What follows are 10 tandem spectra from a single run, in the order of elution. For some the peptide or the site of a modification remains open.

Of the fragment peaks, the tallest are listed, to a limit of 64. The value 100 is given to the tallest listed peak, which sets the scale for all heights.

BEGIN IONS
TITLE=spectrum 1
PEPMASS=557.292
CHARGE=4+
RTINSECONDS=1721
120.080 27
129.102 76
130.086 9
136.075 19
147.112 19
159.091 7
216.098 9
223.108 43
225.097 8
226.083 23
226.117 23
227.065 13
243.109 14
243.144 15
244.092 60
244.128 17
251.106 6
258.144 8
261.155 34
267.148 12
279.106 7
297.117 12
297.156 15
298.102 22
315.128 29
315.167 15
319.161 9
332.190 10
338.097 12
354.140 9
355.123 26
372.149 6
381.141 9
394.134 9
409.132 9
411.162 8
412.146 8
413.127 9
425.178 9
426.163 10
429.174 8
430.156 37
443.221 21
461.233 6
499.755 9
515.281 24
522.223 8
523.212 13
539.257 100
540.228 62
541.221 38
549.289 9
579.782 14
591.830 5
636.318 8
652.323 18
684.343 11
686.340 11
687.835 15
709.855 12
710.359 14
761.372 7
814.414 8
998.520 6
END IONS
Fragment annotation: 147.112 (y1) | 319.161 (y3) | 515.281 (y5) | 258.144 (y5++) | 315.167 (y6++) | 686.340 (y7) | 814.414 (y9) | 684.343 (b6) | 499.755 (b9++) | 549.289 (b10++) | 129.102 (y1-H2O) | 130.086 (y1-NH3) | 244.128 (y2-H2O) | 539.257 (b5-NH3) | 243.109 (internal AGN)
Hits:
1) EQRAAQKADVLTTGAGNPVGDK [90%]
Molecular formula: C92H156N30O34 | Protein match: Catalase (CAT, P04040) | Position in protein: 17-38 | Taxon: Homo sapiens

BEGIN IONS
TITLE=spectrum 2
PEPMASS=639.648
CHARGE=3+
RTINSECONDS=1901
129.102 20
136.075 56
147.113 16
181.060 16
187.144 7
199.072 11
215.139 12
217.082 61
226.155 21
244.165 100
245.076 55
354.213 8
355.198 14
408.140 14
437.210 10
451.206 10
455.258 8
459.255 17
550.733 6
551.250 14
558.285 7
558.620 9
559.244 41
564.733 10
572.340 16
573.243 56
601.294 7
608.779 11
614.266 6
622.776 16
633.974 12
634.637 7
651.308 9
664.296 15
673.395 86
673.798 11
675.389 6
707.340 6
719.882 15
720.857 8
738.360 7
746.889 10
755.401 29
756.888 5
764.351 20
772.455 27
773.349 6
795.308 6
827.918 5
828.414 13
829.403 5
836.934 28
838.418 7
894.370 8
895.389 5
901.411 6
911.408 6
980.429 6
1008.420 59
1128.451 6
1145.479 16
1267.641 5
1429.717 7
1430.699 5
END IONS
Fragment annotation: 147.113 (y1) | 244.165 (y2) | 459.255 (y4) | 572.340 (y5) | 772.455 (y7) | 455.258 (y8++) | 719.882 (y12++) | 755.401 (y13++) | 836.934 (y14++) | 245.076 (b2) | 408.140 (b3) | 795.308 (b6) | 894.370 (b7) | 1008.420 (b8) | 1145.479 (b9) | 573.243 (b9++) | 622.776 (b10++) | 129.102 (y1-H2O) | 226.155 (y2-H2O) | 354.213 (y3-H2O) | 355.198 (y3-NH3) | 746.889 (y13-NH3++) | 828.414 (y14-NH3++) | 1128.451 (b9-NH3) | 564.733 (b9-NH3++) | 614.266 (b10-NH3++) | 664.296 (b11-H2O++) | 764.351 (b13-H2O++) | 217.082 (a2) | 980.429 (a8) | 633.974 (parent-NH3+++) | 187.144 (internal TL-CO) | 215.139 (internal TL) | 136.075 (Imm-Y)
Hits:
1) DEYAC(cam)RVNHVTLSQPK [99%]
Molecular formula: C81H129N25O27S | Protein match: Beta-2-microglobulin (B2M, P61769) | Position in protein: 96-111 | Taxon: Homo sapiens

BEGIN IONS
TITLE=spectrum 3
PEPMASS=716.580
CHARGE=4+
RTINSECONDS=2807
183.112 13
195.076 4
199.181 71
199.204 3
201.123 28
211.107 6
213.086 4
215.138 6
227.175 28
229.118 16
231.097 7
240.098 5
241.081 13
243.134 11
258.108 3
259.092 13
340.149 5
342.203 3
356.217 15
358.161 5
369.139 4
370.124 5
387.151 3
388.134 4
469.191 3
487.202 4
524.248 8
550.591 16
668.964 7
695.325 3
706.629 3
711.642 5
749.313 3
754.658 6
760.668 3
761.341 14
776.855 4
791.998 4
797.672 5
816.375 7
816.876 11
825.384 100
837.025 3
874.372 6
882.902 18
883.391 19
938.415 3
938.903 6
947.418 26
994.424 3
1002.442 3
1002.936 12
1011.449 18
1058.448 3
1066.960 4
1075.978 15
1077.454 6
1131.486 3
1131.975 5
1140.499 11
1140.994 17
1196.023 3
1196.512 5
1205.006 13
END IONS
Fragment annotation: 524.248 (y9++) | 695.325 (y12++) | 776.855 (y13++) | 825.384 (y14++) | 550.591 (y14+++) | 882.902 (y15++) | 947.418 (y16++) | 1011.449 (y17++) | 1075.978 (y18++) | 1140.499 (y19++) | 760.668 (y19+++) | 1205.006 (y20++) | 227.175 (b2) | 356.217 (b3) | 1066.960 (b17++) | 874.372 (y8-NH3) | 816.375 (y14-H2O++) | 816.876 (y14-NH3++) | 938.415 (y16-H2O++) | 938.903 (y16-NH3++) | 1002.442 (y17-H2O++) | 1002.936 (y17-NH3++) | 1131.486 (y19-H2O++) | 1131.975 (y19-NH3++) | 1196.023 (y20-H2O++) | 1196.512 (b10-H2O) | 1058.448 (b17-NH3++) | 199.181 (a2) | 201.123 (internal EV-CO) | 211.107 (internal EV-H2O) | 213.086 (internal DP) | 215.138 (internal IE-CO) | 229.118 (internal EV) | 231.097 (internal EE-CO) | 240.098 (internal EQ-H2O) | 241.081 (internal EE-H2O) | 243.134 (internal IE) | 258.108 (internal EQ) | 259.092 (internal EE) | 340.149 (internal EVE-H2O) | 342.203 (internal IEV) | 358.161 (internal EVE) | 369.139 (internal EEQ-H2O) | 370.124 (internal EEE-H2O) | 387.151 (internal EEQ) | 388.134 (internal EEE) | 487.202 (internal EVEE) | 1140.994 (y19++ isotope)
Hits:
1) IIEVEEEQEDPYLNDRC(cam)RGGGPC(cam)K [99%]
Molecular formula: C118H187N35O44S2 | Protein match: Fibulin-1 (FBLN1, P23142) | Position in protein: 164-187 | Taxon: Homo sapiens

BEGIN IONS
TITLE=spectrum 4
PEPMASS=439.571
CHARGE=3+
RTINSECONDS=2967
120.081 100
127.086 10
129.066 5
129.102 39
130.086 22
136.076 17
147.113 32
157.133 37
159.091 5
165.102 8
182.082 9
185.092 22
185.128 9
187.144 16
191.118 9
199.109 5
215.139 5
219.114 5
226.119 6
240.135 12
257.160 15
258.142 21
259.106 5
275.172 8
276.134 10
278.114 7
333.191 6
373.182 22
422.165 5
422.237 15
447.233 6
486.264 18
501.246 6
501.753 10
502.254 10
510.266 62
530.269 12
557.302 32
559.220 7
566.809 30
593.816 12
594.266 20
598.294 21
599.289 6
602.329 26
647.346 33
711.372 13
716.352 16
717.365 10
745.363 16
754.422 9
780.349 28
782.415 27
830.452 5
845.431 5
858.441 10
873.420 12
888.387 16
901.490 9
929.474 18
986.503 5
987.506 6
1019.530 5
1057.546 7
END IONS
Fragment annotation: 147.113 (y1) | 275.172 (y2) | 422.237 (y3) | 647.346 (y5) | 1019.530 (y8) | 510.266 (y8++) | 566.809 (y9++) | 602.329 (y10++) | 185.092 (b2) | 129.102 (y1-H2O) | 130.086 (y1-NH3) | 257.160 (y2-H2O) | 258.142 (y2-NH3) | 745.363 (y6-NH3) | 373.182 (y6-NH3++) | 501.753 (y8-NH3++) | 593.816 (y10-NH3++) | 157.133 (internal AL-CO) | 185.128 (internal AL) | 187.144 (internal LT-CO) | 215.139 (internal LT) | 226.119 (internal PQ) | 276.134 (internal QF) | 486.264 (internal LTRD) | 501.246 (internal PQFQ) | 120.081 (Imm-F) | 502.254 (y8-NH3++ isotope)
Hits:
1) (ac)-AALTRDPQFQK [99%]
Molecular formula: C58H93N17O18 | Protein match: Glucose-6-phosphate isomerase (GPI, P06744) | Position in protein: 2-12 | Taxon: Homo sapiens

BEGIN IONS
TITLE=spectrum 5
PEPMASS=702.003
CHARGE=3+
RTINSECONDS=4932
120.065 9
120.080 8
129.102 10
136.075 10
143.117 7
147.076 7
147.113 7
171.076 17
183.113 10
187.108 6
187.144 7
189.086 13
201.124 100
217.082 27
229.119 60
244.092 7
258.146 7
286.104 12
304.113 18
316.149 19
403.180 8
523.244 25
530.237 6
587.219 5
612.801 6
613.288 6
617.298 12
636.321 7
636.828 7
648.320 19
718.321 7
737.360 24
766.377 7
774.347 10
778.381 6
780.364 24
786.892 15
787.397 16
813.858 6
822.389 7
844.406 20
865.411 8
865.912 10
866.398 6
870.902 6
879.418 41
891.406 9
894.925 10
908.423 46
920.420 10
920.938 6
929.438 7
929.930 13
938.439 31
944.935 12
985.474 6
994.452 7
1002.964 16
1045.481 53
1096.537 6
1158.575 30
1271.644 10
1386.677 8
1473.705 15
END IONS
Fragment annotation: 147.076 (y1) | 617.298 (y5) | 780.364 (y6) | 908.423 (y7) | 1045.481 (y8) | 523.244 (y8++) | 1158.575 (y9) | 1271.644 (y10) | 636.321 (y10++) | 1386.677 (y11) | 1473.705 (y12) | 737.360 (y12++) | 786.892 (y13++) | 844.406 (y14++) | 894.925 (y15++) | 938.439 (y16++) | 1002.964 (y17++) | 229.119 (b2) | 316.149 (b3) | 718.321 (b7) | 822.389 (b14++) | 244.092 (y2-NH3) | 891.406 (y7-NH3) | 778.381 (y13-NH3++) | 929.438 (y16-H2O++) | 929.930 (y16-NH3++) | 994.452 (y17-NH3++) | 613.288 (b6-H2O) | 201.124 (a2) | 171.076 (internal ST-H2O) | 187.108 (internal VS) | 189.086 (internal ST) | 217.082 (internal ES) | 286.104 (internal STD-H2O) | 304.113 (internal STD) | 403.180 (internal STDV) | 136.075 (Imm-Y) | 636.828 (y10++ isotope) | 787.397 (y13++ isotope)
Hits:
1) VESTDVSDLLHQYREANQ [99%]
Molecular formula: C88H138N26O34 | Protein match: Proteasome subunit beta type-8 (PSMB8, P28062) | Position in protein: 259-276 | Taxon: Homo sapiens

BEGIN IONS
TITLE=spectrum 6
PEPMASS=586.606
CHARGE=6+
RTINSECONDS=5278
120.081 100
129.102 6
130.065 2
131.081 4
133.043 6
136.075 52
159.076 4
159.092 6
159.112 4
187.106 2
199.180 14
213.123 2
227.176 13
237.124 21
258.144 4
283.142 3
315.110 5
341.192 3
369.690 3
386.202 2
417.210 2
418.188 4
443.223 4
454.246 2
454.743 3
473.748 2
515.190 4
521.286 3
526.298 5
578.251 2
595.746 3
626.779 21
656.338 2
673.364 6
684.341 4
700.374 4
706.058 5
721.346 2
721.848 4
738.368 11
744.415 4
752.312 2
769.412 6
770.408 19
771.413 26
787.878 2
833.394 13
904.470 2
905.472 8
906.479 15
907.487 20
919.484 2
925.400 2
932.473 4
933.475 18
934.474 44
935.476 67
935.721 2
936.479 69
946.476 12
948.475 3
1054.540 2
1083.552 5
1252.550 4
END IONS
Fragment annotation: 341.192 (y3) | 738.368 (y6) | 369.690 (y6++) | 578.251 (y10++) | 1252.550 (y11) | 626.779 (y11++) | 418.188 (y11+++) | 159.076 (b2) | 258.144 (b3) | 386.202 (b4) | 443.223 (b5) | 129.102 (y1-H2O) | 187.106 (y2-NH3) | 721.346 (y6-NH3) | 131.081 (a2) | 133.043 (Imm-C(cam)) | 136.075 (Imm-Y) | 159.092 (Imm-W)
Hits:
1) SAVQGPPERDLC(cam)GC(cam)YSVSSVLPGC(cam)AEPWNHGK [90%]
Molecular formula: C149H228N44O49S3 | Protein match: Immunoglobulin heavy constant alpha 1 (IGHA1, P01876) | Position in protein: 169-200 | Taxon: Homo sapiens

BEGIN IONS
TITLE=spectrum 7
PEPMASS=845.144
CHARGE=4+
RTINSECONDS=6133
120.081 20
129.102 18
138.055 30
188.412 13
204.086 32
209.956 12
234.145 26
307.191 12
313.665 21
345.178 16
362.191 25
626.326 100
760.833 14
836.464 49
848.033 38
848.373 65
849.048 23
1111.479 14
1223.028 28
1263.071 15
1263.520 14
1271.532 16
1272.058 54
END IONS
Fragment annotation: 234.145 (y2) | 1223.028 (y20++) | 1271.532 (y21++) | 848.033 (y21+++) | 626.326 (b6) | 313.665 (b6++) | 362.191 (b7++) | 836.464 (b8) | 129.102 (y1-H2O) | 345.178 (y3-H2O) | 120.081 (Imm-F) | 848.373 (y21+++ isotope)
Hits:
1) KPTQGNPLPPQIFNGDRYC(cam)GDYDSFFESK [60%]
2) none of these [40%]

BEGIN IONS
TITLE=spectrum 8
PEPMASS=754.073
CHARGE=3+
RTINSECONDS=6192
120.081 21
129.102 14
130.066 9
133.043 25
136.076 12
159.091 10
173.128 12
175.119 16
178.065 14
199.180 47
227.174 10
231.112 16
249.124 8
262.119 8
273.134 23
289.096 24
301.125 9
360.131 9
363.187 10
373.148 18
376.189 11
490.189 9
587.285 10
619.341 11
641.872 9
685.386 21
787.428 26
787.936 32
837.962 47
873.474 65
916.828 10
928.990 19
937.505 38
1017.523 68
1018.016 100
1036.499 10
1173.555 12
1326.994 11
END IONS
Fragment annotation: 175.119 (y1) | 641.872 (y10++) | 685.386 (y11++) | 787.428 (y13++) | 837.962 (y14++) | 873.474 (y15++) | 937.505 (y16++) | 1017.523 (y17++) | 227.174 (b2) | 928.990 (y16-NH3++) | 199.180 (a2) | 289.096 (internal C(cam)Q) | 360.131 (internal C(cam)QA) | 120.081 (Imm-F) | 133.043 (Imm-C(cam)) | 159.091 (Imm-W) | 787.936 (y13++ isotope) | 1018.016 (y17++ isotope)
Hits:
1) LIC(cam)QATGFSPRQIQVSWLR [90%]
Molecular formula: C101H162N30O27S | Protein match: Immunoglobulin heavy constant mu (IGHM, P01871) | Position in protein: 132-150 | Taxon: Homo sapiens

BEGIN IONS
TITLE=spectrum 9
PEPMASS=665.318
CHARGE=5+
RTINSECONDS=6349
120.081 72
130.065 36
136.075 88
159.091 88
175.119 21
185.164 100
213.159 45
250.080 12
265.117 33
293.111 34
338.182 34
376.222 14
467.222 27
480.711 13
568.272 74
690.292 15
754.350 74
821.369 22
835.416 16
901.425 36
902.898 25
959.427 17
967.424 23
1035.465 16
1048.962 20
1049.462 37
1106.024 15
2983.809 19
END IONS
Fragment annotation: 175.119 (y1) | 338.182 (y2) | 467.222 (y3) | 568.272 (y4) | 754.350 (y5) | 901.425 (y6) | 213.159 (b2) | 376.222 (b3) | 185.164 (a2) | 265.117 (internal YE-CO) | 293.111 (internal YE) | 120.081 (Imm-F) | 136.075 (Imm-Y) | 159.091 (Imm-W)
Hits:
1) IVYEGPELNHAFGLC(cam)HHGNYLFWTEYR [90%]
Molecular formula: C155H212N40O41S | Protein match: Prolow-density lipoprotein receptor-related protein 1 (LRP1, Q07954) | Position in protein: 735-761 | Taxon: Homo sapiens

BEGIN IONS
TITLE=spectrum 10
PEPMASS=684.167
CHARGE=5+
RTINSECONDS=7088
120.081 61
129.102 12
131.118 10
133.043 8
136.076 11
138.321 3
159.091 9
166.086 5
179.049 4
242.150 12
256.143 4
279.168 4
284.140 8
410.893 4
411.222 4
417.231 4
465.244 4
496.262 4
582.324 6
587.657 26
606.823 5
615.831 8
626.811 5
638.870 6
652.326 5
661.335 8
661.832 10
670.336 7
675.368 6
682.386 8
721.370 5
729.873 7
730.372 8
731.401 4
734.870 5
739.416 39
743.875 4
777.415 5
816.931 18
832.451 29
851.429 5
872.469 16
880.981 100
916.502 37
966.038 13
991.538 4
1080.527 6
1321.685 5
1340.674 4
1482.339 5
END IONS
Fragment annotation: 638.870 (y11++) | 682.386 (y12++) | 739.416 (y13++) | 832.451 (y14++) | 880.981 (y15++) | 587.657 (y15+++) | 916.502 (y16++) | 966.038 (y17++) | 242.150 (b2) | 777.415 (b7) | 991.538 (b9) | 626.811 (b11++) | 670.336 (b12++) | 743.875 (b13++) | 129.102 (y1-H2O) | 872.469 (y15-NH3++) | 661.335 (b12-H2O++) | 661.832 (b12-NH3++) | 734.870 (b13-H2O++) | 256.143 (internal PW-CO) | 284.140 (internal PW) | 120.081 (Imm-F) | 133.043 (Imm-C(cam)) | 159.091 (Imm-W)
Hits:
1) LQDGLLHITTC(cam)SFVAPWNSLSLAQRRGFTK [90%]
Molecular formula: C153H242N44O43S | Protein match: Metalloproteinase inhibitor 1 (TIMP1, P01033) | Position in protein: 112-141 | Taxon: Homo sapiens

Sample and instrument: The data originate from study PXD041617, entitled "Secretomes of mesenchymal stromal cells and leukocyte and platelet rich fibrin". Origin (species): Homo sapiens. The protein sample was treated with trypsin for digestion. For these measurements the instrument was LTQ Orbitrap Elite and fragmentation was done by HCD.